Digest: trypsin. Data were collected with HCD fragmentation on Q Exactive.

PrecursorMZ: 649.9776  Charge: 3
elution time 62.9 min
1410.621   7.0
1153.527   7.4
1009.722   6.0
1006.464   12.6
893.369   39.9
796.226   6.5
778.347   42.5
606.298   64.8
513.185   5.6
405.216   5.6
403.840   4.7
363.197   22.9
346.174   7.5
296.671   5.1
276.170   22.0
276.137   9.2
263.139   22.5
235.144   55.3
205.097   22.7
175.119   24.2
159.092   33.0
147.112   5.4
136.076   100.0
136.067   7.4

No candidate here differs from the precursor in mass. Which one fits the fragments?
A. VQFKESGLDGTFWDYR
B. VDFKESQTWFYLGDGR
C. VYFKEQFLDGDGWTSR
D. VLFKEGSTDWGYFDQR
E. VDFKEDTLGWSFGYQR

C.

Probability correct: 0.99
Explained peaks:
136.076 → imm(Y)
606.298 → y(5)
235.144 → a(2)
778.347 → y(7)
893.369 → y(8)
159.092 → imm(W)
175.119 → y(1)
363.197 → y(3)
263.139 → b(2)
276.170 → int FK
1006.464 → y(9)
346.174 → y(3)-17
1153.527 → y(10)
1410.621 → y(12)
405.216 → int FKE